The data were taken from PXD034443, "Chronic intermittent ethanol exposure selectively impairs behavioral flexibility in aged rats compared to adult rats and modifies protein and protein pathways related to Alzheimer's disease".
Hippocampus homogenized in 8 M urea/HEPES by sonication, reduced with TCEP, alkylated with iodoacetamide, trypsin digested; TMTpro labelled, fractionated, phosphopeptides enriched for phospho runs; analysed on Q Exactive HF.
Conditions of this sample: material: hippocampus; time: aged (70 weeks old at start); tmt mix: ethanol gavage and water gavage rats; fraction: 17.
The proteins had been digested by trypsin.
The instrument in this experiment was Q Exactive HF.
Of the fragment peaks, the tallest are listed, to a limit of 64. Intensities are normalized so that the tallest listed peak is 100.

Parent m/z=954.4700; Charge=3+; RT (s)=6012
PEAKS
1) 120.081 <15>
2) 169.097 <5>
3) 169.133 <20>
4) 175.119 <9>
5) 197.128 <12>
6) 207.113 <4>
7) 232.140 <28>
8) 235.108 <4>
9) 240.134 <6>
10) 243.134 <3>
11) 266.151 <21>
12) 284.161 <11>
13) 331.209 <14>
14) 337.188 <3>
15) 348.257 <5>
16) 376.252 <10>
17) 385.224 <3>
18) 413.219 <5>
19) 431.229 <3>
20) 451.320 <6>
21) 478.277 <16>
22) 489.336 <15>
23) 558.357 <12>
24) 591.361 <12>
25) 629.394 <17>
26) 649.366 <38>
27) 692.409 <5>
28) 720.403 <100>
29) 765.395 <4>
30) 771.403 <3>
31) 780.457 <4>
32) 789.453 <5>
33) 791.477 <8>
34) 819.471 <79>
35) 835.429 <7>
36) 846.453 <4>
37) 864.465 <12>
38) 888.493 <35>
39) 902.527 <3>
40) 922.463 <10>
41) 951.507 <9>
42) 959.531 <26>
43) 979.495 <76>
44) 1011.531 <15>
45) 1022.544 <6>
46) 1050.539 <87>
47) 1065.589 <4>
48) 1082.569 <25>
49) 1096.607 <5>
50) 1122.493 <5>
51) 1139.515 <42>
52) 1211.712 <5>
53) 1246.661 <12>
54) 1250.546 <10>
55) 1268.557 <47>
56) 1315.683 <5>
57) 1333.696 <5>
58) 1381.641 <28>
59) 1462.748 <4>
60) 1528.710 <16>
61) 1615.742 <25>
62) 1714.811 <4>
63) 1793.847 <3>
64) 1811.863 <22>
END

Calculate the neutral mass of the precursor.
By the relation M = (m/z − 1.00728) × 3, M is 2860.388 Da.

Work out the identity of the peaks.
120.081,immonium F
169.097,int. AP
169.133,int. PV-CO
175.119,y1
197.128,int. PV
207.113,int. SF-CO
232.140,y2
235.108,int. SF
243.134,int. LE
266.151,int. PVS-H2O
284.161,int. PVS
331.209,y3
348.257,a1
376.252,b1
431.229,int. PVSF
478.277,y4
489.336,b2
591.361,y5
649.366,b3
692.409,a4
720.403,b4
791.477,a5
819.471,b5
835.429,y7
922.463,y8
951.507,a6
979.495,b6
1022.544,a7
1050.539,b7
1122.493,y10-NH3
1139.515,y10
1246.661,b9
1250.546,y11-H2O
1268.557,y11
1315.683,b10-H2O
1333.696,b10
1381.641,y12
1462.748,b11-H2O
1528.710,y13
1615.742,y14
1714.811,y15
1793.847,y16-H2O
1811.863,y16

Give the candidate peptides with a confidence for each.
[+304.2071]-ALC[+57.0215]AVC[+57.0215]APVSFLEC[+57.0215]GSDELFVGR (confidence 99%)

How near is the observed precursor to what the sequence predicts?
Calculated m/z 954.4700 implies an error of 0.0 ppm.